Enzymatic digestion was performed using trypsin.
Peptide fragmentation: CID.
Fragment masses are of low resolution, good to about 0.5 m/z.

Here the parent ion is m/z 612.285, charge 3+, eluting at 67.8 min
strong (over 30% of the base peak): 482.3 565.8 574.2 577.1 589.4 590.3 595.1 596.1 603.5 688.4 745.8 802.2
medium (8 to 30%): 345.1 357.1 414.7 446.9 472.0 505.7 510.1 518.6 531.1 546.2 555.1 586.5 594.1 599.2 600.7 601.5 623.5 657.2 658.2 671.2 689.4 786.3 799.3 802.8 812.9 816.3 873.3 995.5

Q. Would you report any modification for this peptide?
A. None.

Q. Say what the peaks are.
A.
345.1,y3+
482.3,y8++
510.1,b8++
574.2,b9++
589.4,y5+
590.3,y5+ M+1
657.2,b5+
658.2,b5+ M+1
671.2,y11++ or y6-NH3+
688.4,y6+
689.4,y6+ M+1
745.8,b12++
802.8,b13++
816.3,y7+

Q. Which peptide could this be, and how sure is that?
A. MTNFYTNFQVDEIGR (firm, 99%)

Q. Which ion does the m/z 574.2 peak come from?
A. The ion at m/z 574.2 is b9++, corresponding to the first 9 residues (MTNFYTNFQ), charge 2+.

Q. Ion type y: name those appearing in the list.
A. y3, y5, y6, y7 and y8.

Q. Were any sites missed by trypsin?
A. Zero missed sites.

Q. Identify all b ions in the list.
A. b5, b8, b9, b12 and b13.